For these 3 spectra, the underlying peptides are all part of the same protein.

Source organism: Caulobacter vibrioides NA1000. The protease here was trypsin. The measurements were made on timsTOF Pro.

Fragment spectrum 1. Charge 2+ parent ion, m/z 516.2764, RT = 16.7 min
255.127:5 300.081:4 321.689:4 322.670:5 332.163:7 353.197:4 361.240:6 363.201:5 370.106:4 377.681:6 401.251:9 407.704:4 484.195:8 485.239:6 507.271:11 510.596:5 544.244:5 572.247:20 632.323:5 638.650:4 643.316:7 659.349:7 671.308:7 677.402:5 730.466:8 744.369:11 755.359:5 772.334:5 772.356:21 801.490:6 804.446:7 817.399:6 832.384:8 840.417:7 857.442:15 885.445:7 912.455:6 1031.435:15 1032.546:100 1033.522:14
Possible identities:
  DDANRVTLK, probability 99%
Fragment matches: 772.356: b7; 572.247: b5; 857.442: a8; 507.271: parent-18(2+); 401.251: y7(2+); 730.466: y6; 643.316: a6; 885.445: b8; 671.308: b6; 801.490: y7; 361.240: y3; 377.681: b7-18(2+); 544.244: a5

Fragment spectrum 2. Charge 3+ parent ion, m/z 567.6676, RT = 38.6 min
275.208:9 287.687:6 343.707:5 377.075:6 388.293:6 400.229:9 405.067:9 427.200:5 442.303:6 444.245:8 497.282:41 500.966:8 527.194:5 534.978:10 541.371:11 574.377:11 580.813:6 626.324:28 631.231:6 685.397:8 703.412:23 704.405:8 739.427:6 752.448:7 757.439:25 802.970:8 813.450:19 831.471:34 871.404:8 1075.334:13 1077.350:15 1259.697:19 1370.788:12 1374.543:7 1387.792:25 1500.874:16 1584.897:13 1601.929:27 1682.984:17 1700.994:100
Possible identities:
  VTLKVESIQEWLKK, probability 99%
Fragment matches: 1700.994: parent; 831.471: y6; 1601.929: y13; 757.439: b7; 1387.792: y11; 703.412: y5; 1259.697: y10; 813.450: y6-18; 1500.874: y12; 1584.897: y13-17; 1370.788: y11-17; 541.371: b5; 574.377: y4; 275.208: y2; 500.966: y12(3+); 444.245: int KVES; 685.397: y5-18; 739.427: b7-18; 287.687: y4(2+); 388.293: y3; 580.813: y9(2+); 442.303: b4

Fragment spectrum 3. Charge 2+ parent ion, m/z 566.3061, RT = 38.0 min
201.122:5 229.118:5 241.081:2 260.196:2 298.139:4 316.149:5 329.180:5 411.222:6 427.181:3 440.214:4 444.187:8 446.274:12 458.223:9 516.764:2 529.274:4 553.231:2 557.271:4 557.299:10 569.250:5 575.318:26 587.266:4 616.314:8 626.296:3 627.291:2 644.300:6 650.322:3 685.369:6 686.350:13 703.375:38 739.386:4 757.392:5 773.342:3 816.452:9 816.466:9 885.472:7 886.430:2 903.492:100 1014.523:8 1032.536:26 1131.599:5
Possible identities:
  VESIQEWLK, probability 99%
Fragment matches: 903.492: y7; 703.375: y5; 1032.536: y8; 575.318: y4; 686.350: y5-17; 446.274: y3; 557.299: b5; 458.223: int ESIQ; 816.466: y6; 1014.523: y8-18; 444.187: int QEW; 885.472: y7-18; 411.222: b4-18; 685.369: y5-18; 229.118: b2; 201.122: a2; 316.149: b3; 1131.599: parent; 329.180: int SIQ; 557.271: int IQEW; 298.139: b3-18; 260.196: y2; 516.764: y8(2+)

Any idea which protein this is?
Small ribosomal subunit protein bS16 (rpsP, B8GVS9).

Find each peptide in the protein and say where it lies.
DDANRVTLK (46-54), VTLKVESIQEWLKK (51-64), VESIQEWLK (55-63).

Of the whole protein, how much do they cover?
The sequence coverage is 19 of 165 residues, equal to 12%.